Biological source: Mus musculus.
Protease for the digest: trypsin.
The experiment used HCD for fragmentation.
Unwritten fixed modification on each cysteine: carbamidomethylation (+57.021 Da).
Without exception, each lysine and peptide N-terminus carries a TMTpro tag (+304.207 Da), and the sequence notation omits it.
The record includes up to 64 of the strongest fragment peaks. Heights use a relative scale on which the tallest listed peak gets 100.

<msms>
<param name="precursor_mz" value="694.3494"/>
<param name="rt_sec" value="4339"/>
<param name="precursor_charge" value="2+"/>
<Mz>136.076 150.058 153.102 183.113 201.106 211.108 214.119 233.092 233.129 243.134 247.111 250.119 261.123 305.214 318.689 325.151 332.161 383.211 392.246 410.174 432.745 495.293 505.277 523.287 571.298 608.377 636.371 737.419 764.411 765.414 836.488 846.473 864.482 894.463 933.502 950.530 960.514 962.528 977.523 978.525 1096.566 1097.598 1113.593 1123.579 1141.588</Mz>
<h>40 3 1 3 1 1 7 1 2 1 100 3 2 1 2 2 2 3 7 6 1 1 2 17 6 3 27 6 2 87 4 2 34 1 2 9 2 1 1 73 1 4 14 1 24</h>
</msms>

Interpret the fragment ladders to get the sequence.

The precursor, m/z 694.3494 with charge state 2+, has neutral mass 1386.684 Da.

y series, C-terminal residue first, counted from water plus a proton (19.018):
y1 150.058: +131.040 = M
y2 247.111: +97.053 = P
y3 410.174: +163.063 = Y
Gap between the last y ion and the whole peptide (MH+): 977.52 = residues left unassigned

With a proton (1.007) as the starting point, the b ladder from the N-terminus reads:
b1 392.246: +391.239 = S with the terminal +304.21
b2 523.287: +131.041 = M
b3 636.371: +113.084 = L/I
b4 765.414: +129.043 = E
b5 864.482: +99.068 = V
b6 978.525: +114.043 = N
b7 1141.588: +163.063 = Y
Delta mass, final b ion to full peptide (MH+ minus water): 228.09 = tentatively D + L/I, or E + V, or M + P, or N + N, order unknown

Result: SMLEVNYPM, 1386.685 Da (calculated). The mass differences alone cannot distinguish L from I.

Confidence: confident, 99%
Marked peaks: 136.076 (immonium Y) | 150.058 (y1) | 214.119 (internal-VN) | 233.129 (internal-YP-CO) | 243.134 (internal-LE) | 247.111 (y2) | 261.123 (internal-YP) | 305.214 (tag ion) | 392.246 (b1) | 410.174 (y3) | 495.293 (a2) | 505.277 (b2-H2O) | 523.287 (b2) | 608.377 (a3) | 636.371 (b3) | 737.419 (a4) | 765.414 (b4) | 836.488 (a5) | 846.473 (b5-H2O) | 864.482 (b5) | 950.530 (a6) | 960.514 (b6-H2O) | 978.525 (b6) | 1113.593 (a7) | 1123.579 (b7-H2O) | 1141.588 (b7)